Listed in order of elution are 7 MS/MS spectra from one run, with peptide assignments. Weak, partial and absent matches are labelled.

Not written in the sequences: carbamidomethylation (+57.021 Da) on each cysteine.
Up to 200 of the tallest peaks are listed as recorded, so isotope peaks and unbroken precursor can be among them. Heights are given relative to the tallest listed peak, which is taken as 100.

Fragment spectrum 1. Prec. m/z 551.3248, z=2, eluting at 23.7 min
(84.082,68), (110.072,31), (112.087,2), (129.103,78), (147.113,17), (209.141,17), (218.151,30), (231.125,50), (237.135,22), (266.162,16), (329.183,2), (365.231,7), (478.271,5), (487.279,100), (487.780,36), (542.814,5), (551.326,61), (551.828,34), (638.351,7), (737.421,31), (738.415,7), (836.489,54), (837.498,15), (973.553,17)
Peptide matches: {"KHVVYKEAK": "confident"}
Calculated monoisotopic mass: 1100.6342 Da | Cleavages seen: 6 of 8 | Species: Pseudomonas putida | Order not shown by the fragments: Y5-E7
Peaks accounted for:
mz,ion
84.082,Imm-K-NH3
110.072,Imm-H
129.103,y_1-H2O
147.113,y_1
209.141,internal-HV-CO
218.151,y_2
237.135,internal-HV
266.162,b_2
329.183,y_3-H2O
365.231,b_3
478.271,b_8++
487.279,y_8++
487.780,y_8++ iso1
542.814,prec-NH3++
551.326,prec++
551.828,prec++ iso1
638.351,y_5
737.421,y_6
836.489,y_7
837.498,y_7 iso1
973.553,y_8

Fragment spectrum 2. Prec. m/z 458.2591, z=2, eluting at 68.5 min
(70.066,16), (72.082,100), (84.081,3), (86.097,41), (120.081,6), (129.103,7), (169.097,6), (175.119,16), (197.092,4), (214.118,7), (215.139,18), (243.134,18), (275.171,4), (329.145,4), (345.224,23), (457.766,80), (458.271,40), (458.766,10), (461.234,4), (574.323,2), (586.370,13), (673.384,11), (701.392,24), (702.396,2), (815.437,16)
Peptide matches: {"VNDQIGLR with an M+1 precursor": "fairly confident"}
Calculated monoisotopic mass: 913.4981 Da | Cleavages seen: 5 of 7 | Order not shown by the fragments: Q4-I5, G6-L7
Peaks accounted for:
mz,ion
72.082,Imm-V
86.097,Imm-L/I
175.119,y_1
197.092,b_2-NH3
214.118,b_2
329.145,b_3
345.224,y_3
586.370,y_5
701.392,y_6
702.396,y_6 iso1
815.437,y_7

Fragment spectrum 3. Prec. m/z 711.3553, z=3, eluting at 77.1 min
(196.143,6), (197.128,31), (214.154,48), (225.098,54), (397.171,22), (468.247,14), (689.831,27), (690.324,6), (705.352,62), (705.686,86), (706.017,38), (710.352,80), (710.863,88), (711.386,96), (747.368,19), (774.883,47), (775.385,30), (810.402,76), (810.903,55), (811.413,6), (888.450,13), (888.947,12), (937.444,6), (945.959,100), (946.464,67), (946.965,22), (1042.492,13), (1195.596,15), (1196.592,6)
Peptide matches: unidentified

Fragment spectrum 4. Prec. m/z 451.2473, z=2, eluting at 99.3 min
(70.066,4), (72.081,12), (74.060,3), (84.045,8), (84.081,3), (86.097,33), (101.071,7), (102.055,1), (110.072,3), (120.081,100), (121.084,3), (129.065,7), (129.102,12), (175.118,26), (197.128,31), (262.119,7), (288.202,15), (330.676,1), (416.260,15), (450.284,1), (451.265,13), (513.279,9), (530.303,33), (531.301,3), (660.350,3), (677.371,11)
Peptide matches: unknown

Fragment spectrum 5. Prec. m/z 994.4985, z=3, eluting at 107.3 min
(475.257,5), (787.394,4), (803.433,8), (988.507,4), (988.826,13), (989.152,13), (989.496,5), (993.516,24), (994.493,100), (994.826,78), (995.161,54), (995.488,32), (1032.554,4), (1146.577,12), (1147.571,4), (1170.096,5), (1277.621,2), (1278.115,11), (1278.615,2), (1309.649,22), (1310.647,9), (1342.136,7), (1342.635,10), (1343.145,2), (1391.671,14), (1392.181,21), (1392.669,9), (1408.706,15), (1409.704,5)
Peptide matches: {"AKVESEGNTTEGEKIVYNTQTQVATAGR": "fairly confident"}
Calculated monoisotopic mass: 2980.4738 Da | Cleavages seen: 9 of 27 | Species: Pseudomonas putida | Order not shown by the fragments: A1-K2, S5-I15, T19-Q20, T21-V23, A24-R28
Peaks accounted for:
mz,ion
475.257,y_5
787.394,b_15++
803.433,y_8
988.507,prec-H2O+++
988.826,prec-NH3+++
989.152,prec-NH3+++ iso1
994.493,prec+++
994.826,prec+++ iso1
995.161,prec+++ iso2
995.488,prec+++ iso3
1032.554,y_10
1146.577,y_11
1147.571,y_11 iso1
1277.621,y_24++
1309.649,y_12
1310.647,y_12 iso1
1342.136,y_25++
1342.635,y_25++ iso1
1343.145,y_25++ iso2
1391.671,y_26++
1392.181,y_26++ iso1
1408.706,y_13
1409.704,y_13 iso1

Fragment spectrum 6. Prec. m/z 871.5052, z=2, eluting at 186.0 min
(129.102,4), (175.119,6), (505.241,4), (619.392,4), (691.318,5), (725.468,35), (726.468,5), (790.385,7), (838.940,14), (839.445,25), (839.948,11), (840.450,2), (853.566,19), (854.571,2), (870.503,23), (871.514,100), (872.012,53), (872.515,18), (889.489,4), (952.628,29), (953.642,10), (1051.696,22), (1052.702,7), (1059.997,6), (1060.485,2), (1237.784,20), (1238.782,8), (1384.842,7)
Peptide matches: {"AGTQFWVVKPALGLVR": "fairly confident"}
Calculated monoisotopic mass: 1741.0039 Da | Cleavages seen: 7 of 15 | Species: Pseudomonas putida | Order not shown by the fragments: A1-Q4, P10-V15
Peaks accounted for:
mz,ion
175.119,y_1
505.241,b_5
619.392,y_11++
691.318,b_6
725.468,y_7
726.468,y_7 iso1
790.385,b_7
853.566,y_8
854.571,y_8 iso1
871.514,prec++
872.012,prec++ iso1
872.515,prec++ iso2
952.628,y_9
1051.696,y_10
1052.702,y_10 iso1
1237.784,y_11
1238.782,y_11 iso1
1384.842,y_12

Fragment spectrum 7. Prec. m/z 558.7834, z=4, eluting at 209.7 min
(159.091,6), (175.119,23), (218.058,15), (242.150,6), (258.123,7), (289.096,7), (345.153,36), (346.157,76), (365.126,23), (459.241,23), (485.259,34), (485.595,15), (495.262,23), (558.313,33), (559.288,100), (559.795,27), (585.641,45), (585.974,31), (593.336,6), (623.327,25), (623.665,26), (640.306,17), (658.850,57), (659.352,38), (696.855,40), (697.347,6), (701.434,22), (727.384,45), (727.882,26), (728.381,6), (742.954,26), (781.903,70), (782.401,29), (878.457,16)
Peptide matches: {"CGFLGMLHMEIIQERLER": "fairly confident"}
Calculated monoisotopic mass: 2231.1013 Da | Cleavages seen: 7 of 17 | Species: Pseudomonas putida | Order not shown by the fragments: C1-G2, G5-L7, E10-E17
Peaks accounted for:
mz,ion
175.119,y_1
218.058,b_2
242.150,internal-IQ
365.126,b_3
485.259,y_11+++
485.595,y_11+++ iso1
585.641,y_14+++
585.974,y_14+++ iso1
593.336,y_9++
623.327,y_15+++
623.665,y_15+++ iso1
658.850,y_10++
659.352,y_10++ iso1
727.384,y_11++
727.882,y_11++ iso1
728.381,y_11++ iso2

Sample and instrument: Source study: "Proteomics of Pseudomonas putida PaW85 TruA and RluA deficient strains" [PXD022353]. The sample originates from Pseudomonas putida KT2440. Sample details: strain: PaW85 (KT2440 isogenic); material: whole cells; genotype: rluA deletion; medium: M9 glucose + casamino acids; time: mid-log phase. Digestion was done with trypsin. Instrument | LTQ Orbitrap XL.